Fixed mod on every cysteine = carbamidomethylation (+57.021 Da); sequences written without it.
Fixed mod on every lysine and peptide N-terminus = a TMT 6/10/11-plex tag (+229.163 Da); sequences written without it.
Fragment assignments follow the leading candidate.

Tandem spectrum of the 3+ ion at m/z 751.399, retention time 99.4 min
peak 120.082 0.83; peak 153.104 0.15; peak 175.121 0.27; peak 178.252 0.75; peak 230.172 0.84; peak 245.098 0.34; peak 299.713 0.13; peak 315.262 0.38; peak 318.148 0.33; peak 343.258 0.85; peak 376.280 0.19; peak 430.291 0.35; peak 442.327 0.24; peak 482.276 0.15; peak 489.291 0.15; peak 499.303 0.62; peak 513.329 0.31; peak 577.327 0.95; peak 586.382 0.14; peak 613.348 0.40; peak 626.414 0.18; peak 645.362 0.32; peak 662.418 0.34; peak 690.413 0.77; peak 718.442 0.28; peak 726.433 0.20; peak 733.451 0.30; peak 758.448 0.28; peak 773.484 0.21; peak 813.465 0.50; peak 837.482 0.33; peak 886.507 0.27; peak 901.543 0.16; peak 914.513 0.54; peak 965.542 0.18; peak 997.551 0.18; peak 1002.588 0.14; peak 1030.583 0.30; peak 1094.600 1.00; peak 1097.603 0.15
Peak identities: {"120.082": "imm F", "175.121": "y1", "230.172": "cleaved tag", "245.098": "internal PM[Oxidation]", "315.262": "a1", "343.258": "b1", "430.291": "b2", "482.276": "y4-NH3", "499.303": "y4", "513.329": "b3-CH4SO", "577.327": "b3", "613.348": "y5", "626.414": "b4-CH4SO", "662.418": "a4", "690.413": "b4", "726.433": "y6", "773.484": "b5-CH4SO", "813.465": "y7", "837.482": "b5", "901.543": "b6-CH4SO", "914.513": "y8", "965.542": "b6", "997.551": "y9-CH4SO", "1030.583": "b7-CH4SO", "1094.600": "y10-CH4SO"}
First choice: ISM[Oxidation]IFQEPM[Oxidation]TSLNPVQR (99%)
Chemical formula: C95[13C]4H163N24[15N]O30S2
Matched intensity: 75%
Bond coverage: 12 of 16
Protein match: Oligopeptide/dipeptide ABC transporter, ATPase subunit (Dhaf_0456, B8G200)
Position in protein: 90-106

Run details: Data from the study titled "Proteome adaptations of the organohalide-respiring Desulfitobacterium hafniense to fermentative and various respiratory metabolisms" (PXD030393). Species of origin: Desulfitobacterium hafniense DCB-2. The sample: strain: DCB-2; material: cells; extract: OFF-Gel peptide fraction; fraction: 06. The enzyme used for digestion was trypsin. Instrument: Orbitrap Fusion Lumos; fragmentation: HCD.